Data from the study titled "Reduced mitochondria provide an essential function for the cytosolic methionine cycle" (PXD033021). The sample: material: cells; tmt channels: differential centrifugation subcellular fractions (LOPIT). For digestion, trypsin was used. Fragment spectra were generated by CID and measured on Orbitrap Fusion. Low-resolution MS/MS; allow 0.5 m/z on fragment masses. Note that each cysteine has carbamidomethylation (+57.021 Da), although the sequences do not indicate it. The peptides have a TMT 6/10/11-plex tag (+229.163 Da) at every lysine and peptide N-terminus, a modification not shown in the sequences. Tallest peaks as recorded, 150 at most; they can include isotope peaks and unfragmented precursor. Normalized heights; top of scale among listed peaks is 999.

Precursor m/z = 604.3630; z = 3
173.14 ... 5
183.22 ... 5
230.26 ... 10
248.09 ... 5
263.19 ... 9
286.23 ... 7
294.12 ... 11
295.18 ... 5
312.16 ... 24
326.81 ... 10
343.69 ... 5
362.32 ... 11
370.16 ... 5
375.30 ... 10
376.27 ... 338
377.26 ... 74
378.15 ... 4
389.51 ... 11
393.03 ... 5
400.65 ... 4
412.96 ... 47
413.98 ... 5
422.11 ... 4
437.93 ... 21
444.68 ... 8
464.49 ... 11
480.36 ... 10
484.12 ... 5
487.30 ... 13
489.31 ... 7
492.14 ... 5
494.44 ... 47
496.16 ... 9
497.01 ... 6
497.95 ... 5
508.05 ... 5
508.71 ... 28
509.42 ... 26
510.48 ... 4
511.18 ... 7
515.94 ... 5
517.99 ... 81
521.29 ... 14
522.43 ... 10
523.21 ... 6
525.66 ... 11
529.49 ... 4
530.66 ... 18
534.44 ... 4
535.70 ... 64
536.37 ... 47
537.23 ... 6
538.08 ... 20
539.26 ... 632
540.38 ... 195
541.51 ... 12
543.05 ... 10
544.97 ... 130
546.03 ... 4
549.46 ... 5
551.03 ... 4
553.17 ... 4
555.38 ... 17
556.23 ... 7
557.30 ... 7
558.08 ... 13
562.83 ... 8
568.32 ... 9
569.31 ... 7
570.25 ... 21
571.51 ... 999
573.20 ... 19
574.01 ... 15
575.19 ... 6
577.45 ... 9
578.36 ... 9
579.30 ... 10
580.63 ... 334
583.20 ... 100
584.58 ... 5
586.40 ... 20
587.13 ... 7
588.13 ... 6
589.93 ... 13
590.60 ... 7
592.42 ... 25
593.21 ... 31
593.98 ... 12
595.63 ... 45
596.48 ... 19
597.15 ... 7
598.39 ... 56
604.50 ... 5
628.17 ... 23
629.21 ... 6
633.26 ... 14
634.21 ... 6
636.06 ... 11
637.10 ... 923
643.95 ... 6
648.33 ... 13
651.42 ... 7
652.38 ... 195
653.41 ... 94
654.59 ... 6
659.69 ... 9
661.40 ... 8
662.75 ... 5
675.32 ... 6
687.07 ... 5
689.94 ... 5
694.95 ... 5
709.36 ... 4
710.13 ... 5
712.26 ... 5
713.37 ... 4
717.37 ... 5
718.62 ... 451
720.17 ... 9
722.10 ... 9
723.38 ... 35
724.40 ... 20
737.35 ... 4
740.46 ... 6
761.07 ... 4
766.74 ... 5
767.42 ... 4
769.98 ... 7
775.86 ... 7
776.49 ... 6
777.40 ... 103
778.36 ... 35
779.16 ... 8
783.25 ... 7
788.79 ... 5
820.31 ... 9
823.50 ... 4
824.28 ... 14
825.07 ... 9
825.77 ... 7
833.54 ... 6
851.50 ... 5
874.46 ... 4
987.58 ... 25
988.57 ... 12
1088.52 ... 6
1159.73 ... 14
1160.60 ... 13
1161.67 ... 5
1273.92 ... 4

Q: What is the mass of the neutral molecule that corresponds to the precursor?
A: 1810.067 Da, obtained as 3 × (m/z − 1.00728).

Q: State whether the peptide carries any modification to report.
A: No modification to report.

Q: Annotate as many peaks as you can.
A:
376.27: y1 +K
539.26: y2 +Y
652.38: y3 +L
723.38: y4 +A
412.96: y5++ +T
517.99: y7++ +PL
777.40: b5
437.93: b6++ +P
987.58: b7 +L
494.44: b7++
544.97: b8++ +T
580.63: b9++ +A
637.10: b10++ +L
718.62: b11++ +Y
508.71: y7-H2O++
535.70: b8-H2O++
571.51: b9-H2O++
598.39: p-H2O+++
377.26: y1 M+1
540.38: y2 M+1
653.41: y3 M+1
724.40: y4 M+1
778.36: b5 M+1
988.57: b7 M+1

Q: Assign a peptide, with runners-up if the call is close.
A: ASFLEPLTALYK (prob. 99%)

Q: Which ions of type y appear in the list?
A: y1, y2, y3, y4, y5 and y7.